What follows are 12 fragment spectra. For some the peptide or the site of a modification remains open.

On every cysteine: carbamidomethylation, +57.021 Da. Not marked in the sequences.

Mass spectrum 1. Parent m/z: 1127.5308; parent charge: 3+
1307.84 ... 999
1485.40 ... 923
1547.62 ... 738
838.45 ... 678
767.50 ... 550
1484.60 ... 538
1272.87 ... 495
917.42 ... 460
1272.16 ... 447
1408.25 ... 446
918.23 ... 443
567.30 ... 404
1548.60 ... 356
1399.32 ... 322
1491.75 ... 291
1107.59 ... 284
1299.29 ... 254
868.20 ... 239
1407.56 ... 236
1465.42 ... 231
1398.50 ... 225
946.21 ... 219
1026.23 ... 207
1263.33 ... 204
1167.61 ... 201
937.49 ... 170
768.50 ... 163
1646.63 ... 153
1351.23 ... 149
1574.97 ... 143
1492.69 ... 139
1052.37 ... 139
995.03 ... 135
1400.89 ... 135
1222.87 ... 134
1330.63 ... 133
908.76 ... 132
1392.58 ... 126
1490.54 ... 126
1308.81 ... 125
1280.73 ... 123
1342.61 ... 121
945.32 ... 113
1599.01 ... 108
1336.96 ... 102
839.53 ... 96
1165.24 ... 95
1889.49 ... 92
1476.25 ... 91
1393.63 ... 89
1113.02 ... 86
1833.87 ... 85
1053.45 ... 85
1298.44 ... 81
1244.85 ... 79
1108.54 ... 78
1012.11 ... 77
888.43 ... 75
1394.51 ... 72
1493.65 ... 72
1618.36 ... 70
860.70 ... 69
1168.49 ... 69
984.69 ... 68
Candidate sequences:
#1 LADLPAGAIASHQFVNEVGCYDDVASIDW(diox)SK, 85%
Precursor error: +1.1 ppm; Bonds covered: 20 of 30; Measured neutral mass: 3379.571 Da
Assignments: [(567.30, "y4"), (767.50, "y6"), (838.45, "y7"), (937.49, "y8"), (1052.37, "y9"), (1167.61, "y10"), (1330.63, "y11"), (1490.54, "y12"), (1547.62, "y13"), (1646.63, "y14"), (888.43, "y15 2+"), (945.32, "y16 2+"), (995.03, "y17 2+"), (1244.85, "y21 2+"), (1336.96, "y23 2+"), (1400.89, "y25 2+"), (1484.60, "y27 2+"), (1599.01, "y29 2+"), (1392.58, "b14"), (1491.75, "b15"), (868.20, "b17 2+"), (1833.87, "b18"), (917.42, "b18 2+"), (946.21, "b19 2+"), (1026.23, "b20 2+"), (1107.59, "b21 2+"), (1165.24, "b22 2+"), (1222.87, "b23 2+"), (1272.16, "b24 2+"), (1307.84, "b25 2+"), (1351.23, "b26 2+"), (1407.56, "b27 2+"), (1465.42, "b28 2+"), (908.76, "b18-H2O 2+"), (1263.33, "b24-H2O 2+"), (768.50, "y6 iso1"), (839.53, "y7 iso1"), (1053.45, "y9 iso1"), (1168.49, "y10 iso1"), (1393.63, "b14 iso1"), (1492.69, "b15 iso1"), (1548.60, "y13 iso1")]

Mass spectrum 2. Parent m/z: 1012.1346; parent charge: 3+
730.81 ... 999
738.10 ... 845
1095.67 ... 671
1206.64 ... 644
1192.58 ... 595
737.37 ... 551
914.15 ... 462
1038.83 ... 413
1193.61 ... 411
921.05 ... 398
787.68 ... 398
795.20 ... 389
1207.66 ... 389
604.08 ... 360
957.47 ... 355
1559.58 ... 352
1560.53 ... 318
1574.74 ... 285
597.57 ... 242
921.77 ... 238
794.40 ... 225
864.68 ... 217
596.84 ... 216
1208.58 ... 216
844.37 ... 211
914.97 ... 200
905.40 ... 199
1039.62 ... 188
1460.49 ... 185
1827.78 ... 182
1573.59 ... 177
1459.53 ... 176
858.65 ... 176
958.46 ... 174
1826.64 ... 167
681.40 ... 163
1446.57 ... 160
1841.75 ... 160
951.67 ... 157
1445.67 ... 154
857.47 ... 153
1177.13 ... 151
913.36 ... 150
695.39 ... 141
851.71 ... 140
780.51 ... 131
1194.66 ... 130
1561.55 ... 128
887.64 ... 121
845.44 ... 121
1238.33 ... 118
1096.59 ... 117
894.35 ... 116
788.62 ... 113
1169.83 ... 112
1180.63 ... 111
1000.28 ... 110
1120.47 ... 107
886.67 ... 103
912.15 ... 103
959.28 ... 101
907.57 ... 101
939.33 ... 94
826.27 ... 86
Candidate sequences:
#1 LSGDDADGLLCEAQNPGLPSEVITCGESK via the M+2 peak, 60%
#2 LSGDDADGLLCEAQN(deam)PGLPSEVITCGESK via the M+1 peak, 25%
The extra dalton could be deamidation or an isotope peak.
From protein: AA1-like domain-containing protein (BN1723_012002, A0A0G4LD45); Measured neutral mass: 3033.382 Da (M+2 peak)
Assignments for the first candidate: [(681.40, "y6"), (794.40, "y7"), (1206.64, "y11"), (604.08, "y11 2+"), (737.37, "y14 2+"), (858.65, "y16 2+"), (894.35, "y17 2+"), (1038.83, "y19 2+"), (1460.49, "y28 2+"), (844.37, "b9"), (957.47, "b10"), (1445.67, "b14"), (1559.58, "b15"), (780.51, "b15 2+"), (857.47, "b17 2+"), (914.15, "b18 2+"), (826.27, "b9-H2O"), (845.44, "b9 iso1"), (1207.66, "y11 iso1"), (1446.57, "b14 iso1"), (1560.53, "b15 iso1")]

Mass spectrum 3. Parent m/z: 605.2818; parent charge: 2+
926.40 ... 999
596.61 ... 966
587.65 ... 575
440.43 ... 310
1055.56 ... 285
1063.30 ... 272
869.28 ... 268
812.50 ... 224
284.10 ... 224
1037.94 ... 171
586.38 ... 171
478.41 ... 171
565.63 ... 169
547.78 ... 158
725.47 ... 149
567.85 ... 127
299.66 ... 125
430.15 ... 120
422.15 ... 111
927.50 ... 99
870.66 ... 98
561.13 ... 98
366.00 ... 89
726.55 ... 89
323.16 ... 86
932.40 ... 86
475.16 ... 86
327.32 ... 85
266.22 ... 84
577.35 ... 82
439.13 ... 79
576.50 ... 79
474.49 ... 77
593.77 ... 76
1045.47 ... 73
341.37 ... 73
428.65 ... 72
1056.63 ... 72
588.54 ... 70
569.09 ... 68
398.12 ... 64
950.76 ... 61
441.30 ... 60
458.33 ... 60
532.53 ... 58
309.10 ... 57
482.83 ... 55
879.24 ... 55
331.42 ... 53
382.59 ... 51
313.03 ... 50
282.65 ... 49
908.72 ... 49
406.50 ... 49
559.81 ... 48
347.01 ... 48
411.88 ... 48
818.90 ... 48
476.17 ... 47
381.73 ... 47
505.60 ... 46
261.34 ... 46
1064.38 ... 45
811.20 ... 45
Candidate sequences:
#1 GPQ(deam)GGSCSFALK, 98%
Precursor error: -0.4 ppm; Bonds covered: 9 of 11; Measured neutral mass: 1208.549 Da
Assignments: [(331.42, "y3"), (478.41, "y4"), (565.63, "y5"), (725.47, "y6"), (812.50, "y7"), (869.28, "y8"), (926.40, "y9"), (1055.56, "y10"), (284.10, "b3"), (341.37, "b4"), (879.24, "b9"), (1063.30, "b11"), (266.22, "b3-H2O"), (323.16, "b4-H2O"), (932.40, "b10-H2O"), (1045.47, "b11-H2O"), (596.61, "prec-H2O 2+"), (726.55, "y6 iso1"), (927.50, "y9 iso1"), (1056.63, "y10 iso1"), (1064.38, "b11 iso1")]

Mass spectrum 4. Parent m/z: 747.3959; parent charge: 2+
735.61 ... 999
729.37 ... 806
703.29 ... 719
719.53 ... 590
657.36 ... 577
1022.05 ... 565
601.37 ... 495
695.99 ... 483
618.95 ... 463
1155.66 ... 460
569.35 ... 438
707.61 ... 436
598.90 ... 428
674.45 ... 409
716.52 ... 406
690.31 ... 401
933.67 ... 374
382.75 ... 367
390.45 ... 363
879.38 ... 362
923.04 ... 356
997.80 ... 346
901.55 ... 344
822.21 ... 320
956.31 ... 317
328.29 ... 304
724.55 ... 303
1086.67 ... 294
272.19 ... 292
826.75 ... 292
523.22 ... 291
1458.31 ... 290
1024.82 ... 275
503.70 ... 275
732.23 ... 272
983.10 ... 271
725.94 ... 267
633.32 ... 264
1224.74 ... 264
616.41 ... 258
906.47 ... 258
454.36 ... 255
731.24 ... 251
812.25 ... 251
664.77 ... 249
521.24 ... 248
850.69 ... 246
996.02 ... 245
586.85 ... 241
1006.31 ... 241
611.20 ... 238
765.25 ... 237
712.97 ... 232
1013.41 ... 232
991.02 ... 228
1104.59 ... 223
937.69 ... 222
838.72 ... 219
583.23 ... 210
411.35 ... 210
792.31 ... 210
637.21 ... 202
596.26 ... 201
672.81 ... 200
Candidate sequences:
#1 GTVTIDGFTVIN(deam)AGK, 60%
Measured neutral mass: 1492.777 Da
Assignments: [(703.29, "y7"), (618.95, "y12 2+"), (1104.59, "b11"), (569.35, "b6-H2O"), (454.36, "y9 2+ or b5-H2O")]

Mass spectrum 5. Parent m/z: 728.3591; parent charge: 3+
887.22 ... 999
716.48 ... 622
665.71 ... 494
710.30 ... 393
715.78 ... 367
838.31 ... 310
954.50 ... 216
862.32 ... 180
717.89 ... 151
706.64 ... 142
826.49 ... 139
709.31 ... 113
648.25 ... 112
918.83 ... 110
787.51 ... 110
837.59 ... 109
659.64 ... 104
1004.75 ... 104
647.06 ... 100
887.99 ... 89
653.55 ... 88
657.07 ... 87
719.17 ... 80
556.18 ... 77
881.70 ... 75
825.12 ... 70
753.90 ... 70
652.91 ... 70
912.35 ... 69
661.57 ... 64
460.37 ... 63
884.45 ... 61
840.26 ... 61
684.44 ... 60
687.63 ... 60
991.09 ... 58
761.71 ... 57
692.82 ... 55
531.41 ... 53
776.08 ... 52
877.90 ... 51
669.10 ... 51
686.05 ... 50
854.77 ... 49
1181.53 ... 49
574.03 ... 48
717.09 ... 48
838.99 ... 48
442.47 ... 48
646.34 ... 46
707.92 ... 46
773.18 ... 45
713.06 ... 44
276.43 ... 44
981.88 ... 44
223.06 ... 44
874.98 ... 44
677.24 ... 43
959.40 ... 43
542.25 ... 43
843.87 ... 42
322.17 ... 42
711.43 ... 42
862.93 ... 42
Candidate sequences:
#1 EPDSYDYIVVGGGTAGAALATR, 85%
Precursor error: +0.6 ppm; Bonds covered: 9 of 21; Measured neutral mass: 2182.055 Da; Specificity: one end was not made by the enzyme
Assignments: [(460.37, "y4"), (531.41, "y5"), (659.64, "y7"), (877.90, "y18 2+"), (1181.53, "b10"), (648.25, "b12 2+"), (862.32, "b18 2+"), (918.83, "b19 2+"), (954.50, "b20 2+"), (1004.75, "b21 2+"), (787.51, "y17-H2O 2+")]

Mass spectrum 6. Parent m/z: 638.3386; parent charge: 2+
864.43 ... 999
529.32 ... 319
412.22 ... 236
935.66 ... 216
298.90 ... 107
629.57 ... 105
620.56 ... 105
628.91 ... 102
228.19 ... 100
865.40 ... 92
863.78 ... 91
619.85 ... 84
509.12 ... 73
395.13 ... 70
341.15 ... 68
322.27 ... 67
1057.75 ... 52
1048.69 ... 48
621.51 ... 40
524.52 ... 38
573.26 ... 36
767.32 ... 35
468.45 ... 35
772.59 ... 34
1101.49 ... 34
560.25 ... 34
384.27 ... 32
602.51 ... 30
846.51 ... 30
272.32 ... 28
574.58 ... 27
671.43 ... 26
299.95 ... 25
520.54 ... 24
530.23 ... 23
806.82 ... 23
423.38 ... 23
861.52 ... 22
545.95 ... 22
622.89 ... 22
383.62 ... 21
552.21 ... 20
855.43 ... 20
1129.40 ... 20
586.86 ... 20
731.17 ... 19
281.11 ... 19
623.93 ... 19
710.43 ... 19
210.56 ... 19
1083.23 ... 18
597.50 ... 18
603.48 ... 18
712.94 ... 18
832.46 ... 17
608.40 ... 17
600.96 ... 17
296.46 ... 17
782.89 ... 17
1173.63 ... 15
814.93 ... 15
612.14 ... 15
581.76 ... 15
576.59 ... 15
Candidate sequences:
#1 INIAPGASQ(deam)TFR, 98%
Precursor error: +0.6 ppm; Bonds covered: 8 of 11; Measured neutral mass: 1274.663 Da
Assignments: [(322.27, "y2"), (423.38, "y3"), (552.21, "y4"), (767.32, "y7"), (864.43, "y8"), (935.66, "y9"), (468.45, "y9 2+"), (1048.69, "y10"), (228.19, "b2"), (341.15, "b3"), (412.22, "b4"), (509.12, "b5"), (1101.49, "b11"), (846.51, "y8-H2O"), (395.13, "b4-NH3"), (629.57, "prec-H2O 2+"), (865.40, "y8 iso1")]

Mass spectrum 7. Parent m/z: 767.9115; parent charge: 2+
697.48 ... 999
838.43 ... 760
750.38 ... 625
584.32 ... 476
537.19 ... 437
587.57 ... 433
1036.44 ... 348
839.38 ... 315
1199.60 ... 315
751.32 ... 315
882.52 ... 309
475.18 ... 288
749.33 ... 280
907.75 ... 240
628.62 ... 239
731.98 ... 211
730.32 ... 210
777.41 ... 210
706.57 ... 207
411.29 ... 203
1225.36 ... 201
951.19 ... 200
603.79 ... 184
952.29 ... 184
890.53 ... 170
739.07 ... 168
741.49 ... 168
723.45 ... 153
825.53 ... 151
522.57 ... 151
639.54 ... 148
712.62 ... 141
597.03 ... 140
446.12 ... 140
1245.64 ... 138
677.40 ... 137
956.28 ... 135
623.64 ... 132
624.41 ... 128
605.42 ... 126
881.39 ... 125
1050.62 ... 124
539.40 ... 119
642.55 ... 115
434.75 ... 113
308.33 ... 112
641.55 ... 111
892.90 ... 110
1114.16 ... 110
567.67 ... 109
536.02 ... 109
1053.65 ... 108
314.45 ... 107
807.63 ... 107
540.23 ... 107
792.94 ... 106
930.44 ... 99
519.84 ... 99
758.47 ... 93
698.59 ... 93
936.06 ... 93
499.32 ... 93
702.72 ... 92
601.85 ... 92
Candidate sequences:
#1 LKNDILPLEYPYG, 99%
Precursor error: +0.4 ppm; Bonds covered: 6 of 12; Measured neutral mass: 1533.808 Da; Specificity: one end was not made by the enzyme
Assignments: [(499.32, "y4"), (741.49, "y6"), (838.43, "y7"), (584.32, "b5"), (697.48, "b6"), (907.75, "b8"), (1036.44, "b9"), (1199.60, "b10"), (777.41, "b7-NH3"), (890.53, "b8-NH3"), (698.59, "b6 iso1"), (839.38, "y7 iso1")]

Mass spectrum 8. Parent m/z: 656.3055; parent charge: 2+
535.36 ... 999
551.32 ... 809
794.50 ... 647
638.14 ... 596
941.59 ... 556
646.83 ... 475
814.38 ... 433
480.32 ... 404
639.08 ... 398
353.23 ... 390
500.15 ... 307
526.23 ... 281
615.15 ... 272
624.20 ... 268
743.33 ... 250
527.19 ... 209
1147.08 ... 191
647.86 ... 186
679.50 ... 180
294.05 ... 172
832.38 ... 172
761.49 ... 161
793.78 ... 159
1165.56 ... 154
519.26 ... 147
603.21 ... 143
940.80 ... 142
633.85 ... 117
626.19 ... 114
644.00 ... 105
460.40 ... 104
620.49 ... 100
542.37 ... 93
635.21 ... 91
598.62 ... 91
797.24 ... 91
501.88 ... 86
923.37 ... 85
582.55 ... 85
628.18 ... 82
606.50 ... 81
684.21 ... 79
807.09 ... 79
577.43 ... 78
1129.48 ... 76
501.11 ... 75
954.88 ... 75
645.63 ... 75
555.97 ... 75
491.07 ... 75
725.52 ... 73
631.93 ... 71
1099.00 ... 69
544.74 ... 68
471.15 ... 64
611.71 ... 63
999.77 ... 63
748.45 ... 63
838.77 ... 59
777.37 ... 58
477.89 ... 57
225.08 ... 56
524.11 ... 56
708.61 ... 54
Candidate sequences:
#1 EIQFN(deam)QAWM(ox)K, 80%
#2 EIQFNQ(deam)AWM(ox)K, 15%
Positional isomers that this scan does not fully resolve.
Measured neutral mass: 1310.596 Da
Assignments for the first candidate: [(294.05, "y2"), (480.32, "y3"), (551.32, "y4"), (679.50, "y5"), (794.50, "y6"), (941.59, "y7"), (535.36, "y8 2+"), (761.49, "b6"), (832.38, "b7"), (1165.56, "b9"), (777.37, "y6-NH3"), (225.08, "b2-H2O"), (353.23, "b3-H2O"), (500.15, "b4-H2O"), (743.33, "b6-H2O"), (814.38, "b7-H2O"), (646.83, "prec-H2O 2+"), (501.11, "b4-H2O iso1")]

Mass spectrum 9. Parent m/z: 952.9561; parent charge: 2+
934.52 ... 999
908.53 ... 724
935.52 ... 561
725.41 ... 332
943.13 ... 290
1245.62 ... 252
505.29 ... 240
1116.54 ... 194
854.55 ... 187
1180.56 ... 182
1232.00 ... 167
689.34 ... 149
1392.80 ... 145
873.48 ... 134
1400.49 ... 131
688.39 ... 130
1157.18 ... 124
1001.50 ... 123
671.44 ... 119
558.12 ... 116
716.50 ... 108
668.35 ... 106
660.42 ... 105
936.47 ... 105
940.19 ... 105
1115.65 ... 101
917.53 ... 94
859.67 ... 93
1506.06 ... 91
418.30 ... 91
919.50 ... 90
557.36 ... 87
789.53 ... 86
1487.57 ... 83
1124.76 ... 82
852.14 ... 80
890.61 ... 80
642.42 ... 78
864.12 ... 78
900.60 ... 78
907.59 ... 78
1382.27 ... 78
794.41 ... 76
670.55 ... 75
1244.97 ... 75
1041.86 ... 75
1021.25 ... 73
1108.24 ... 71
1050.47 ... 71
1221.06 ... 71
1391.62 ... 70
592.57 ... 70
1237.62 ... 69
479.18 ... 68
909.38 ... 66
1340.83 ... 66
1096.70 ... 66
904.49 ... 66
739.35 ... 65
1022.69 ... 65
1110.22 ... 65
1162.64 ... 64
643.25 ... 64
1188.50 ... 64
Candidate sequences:
#1 VSNVLFEN(deam)FEGYSSGVR, 99%
Precursor error: +1.3 ppm; Bonds covered: 8 of 16; Measured neutral mass: 1903.898 Da
Assignments: [(418.30, "y4"), (505.29, "y5"), (668.35, "y6"), (725.41, "y7"), (854.55, "y8"), (1001.50, "y9"), (1116.54, "y10"), (1245.62, "y11"), (660.42, "b6"), (789.53, "b7"), (904.49, "b8"), (1180.56, "b10"), (1237.62, "b11"), (642.42, "b6-H2O"), (1162.64, "b10-H2O")]

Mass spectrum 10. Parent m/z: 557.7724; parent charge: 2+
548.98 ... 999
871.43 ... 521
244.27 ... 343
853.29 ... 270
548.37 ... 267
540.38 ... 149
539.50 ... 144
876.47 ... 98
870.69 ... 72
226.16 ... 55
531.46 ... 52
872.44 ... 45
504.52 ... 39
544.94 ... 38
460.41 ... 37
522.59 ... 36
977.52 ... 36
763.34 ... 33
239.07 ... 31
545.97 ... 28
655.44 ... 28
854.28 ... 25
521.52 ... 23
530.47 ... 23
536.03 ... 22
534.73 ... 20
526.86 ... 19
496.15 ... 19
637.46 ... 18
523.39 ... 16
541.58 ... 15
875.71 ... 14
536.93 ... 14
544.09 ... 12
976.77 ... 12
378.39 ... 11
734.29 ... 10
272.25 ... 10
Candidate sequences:
#1 HTLSSQ(deam)TDPK, 90%
Precursor error: +0.0 ppm; Bonds covered: 5 of 9; Measured neutral mass: 1113.530 Da
Assignments: [(244.27, "y2"), (460.41, "y4"), (763.34, "y7"), (876.47, "y8"), (977.52, "y9"), (239.07, "b2"), (655.44, "b6"), (871.43, "b8"), (226.16, "y2-H2O"), (853.29, "b8-H2O"), (548.98, "prec-H2O 2+"), (872.44, "b8 iso1")]

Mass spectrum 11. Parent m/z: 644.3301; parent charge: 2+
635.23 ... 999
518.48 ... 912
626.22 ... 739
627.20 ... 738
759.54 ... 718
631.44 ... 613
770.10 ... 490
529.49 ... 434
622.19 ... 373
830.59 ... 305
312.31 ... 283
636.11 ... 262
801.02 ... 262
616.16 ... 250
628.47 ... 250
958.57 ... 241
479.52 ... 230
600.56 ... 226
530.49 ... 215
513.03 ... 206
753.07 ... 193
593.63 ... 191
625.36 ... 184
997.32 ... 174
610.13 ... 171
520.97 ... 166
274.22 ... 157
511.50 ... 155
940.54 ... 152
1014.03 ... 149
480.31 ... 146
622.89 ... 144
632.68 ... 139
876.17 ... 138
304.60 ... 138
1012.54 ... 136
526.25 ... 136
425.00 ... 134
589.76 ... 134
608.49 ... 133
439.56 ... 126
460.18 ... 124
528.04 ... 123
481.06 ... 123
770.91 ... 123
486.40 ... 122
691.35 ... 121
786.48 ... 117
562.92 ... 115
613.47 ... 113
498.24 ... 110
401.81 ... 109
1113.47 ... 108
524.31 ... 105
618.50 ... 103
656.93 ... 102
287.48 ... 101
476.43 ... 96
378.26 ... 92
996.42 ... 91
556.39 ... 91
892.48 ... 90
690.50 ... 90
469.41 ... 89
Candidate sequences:
#1 DLTQAQIN(deam)EVR, 95%
Precursor error: -0.8 ppm; Bonds covered: 6 of 10; Measured neutral mass: 1286.646 Da
Assignments: [(274.22, "y2"), (518.48, "y4"), (631.44, "y5"), (759.54, "y6"), (830.59, "y7"), (958.57, "y8"), (529.49, "b5"), (613.47, "y5-H2O"), (312.31, "b3-H2O"), (635.23, "prec-H2O 2+")]

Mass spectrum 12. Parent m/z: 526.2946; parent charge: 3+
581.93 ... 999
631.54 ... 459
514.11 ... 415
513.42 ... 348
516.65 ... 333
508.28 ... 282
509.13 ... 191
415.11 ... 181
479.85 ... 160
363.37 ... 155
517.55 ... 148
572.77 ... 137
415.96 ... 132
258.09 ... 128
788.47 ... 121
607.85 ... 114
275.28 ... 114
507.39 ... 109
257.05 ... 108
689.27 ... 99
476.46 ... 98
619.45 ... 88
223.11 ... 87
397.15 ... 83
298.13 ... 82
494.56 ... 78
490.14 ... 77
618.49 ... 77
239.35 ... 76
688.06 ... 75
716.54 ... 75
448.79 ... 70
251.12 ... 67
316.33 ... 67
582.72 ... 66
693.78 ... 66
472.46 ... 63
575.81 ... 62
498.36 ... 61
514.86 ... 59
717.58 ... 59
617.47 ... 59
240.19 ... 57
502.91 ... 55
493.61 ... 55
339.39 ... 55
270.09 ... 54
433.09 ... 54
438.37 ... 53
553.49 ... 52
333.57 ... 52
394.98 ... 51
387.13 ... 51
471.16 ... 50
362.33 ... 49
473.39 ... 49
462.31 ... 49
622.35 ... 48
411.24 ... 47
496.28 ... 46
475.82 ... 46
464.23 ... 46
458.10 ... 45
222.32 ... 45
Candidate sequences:
#1 N(deam)SLVGFKPTVGLTSR, 98%
Precursor error: -0.1 ppm; Bonds covered: 7 of 14; Measured neutral mass: 1575.862 Da
Assignments: [(363.37, "y3"), (476.46, "y4"), (479.85, "y9 2+"), (553.49, "y10 2+"), (581.93, "y11 2+"), (631.54, "y12 2+"), (688.06, "y13 2+"), (316.33, "b3"), (472.46, "b5"), (619.45, "b6"), (607.85, "b12 2+"), (298.13, "b3-H2O"), (514.11, "b10-H2O 2+")]

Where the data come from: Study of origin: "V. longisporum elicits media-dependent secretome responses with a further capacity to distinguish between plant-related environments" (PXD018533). Source species: Verticillium longisporum. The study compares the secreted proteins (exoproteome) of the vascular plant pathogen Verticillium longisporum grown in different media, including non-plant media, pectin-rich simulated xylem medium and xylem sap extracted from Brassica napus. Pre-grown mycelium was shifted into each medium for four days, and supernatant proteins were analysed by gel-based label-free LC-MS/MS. Sample details: strain: Vl43; material: culture supernatant (exoproteome); medium: simulated xylem medium; time: 4 days in test medium after 4 days pre-culture. Enzyme: trypsin. Instrument = LTQ Orbitrap Velos; fragmentation = CID. Fragment masses are of low resolution, good to about 0.5 m/z.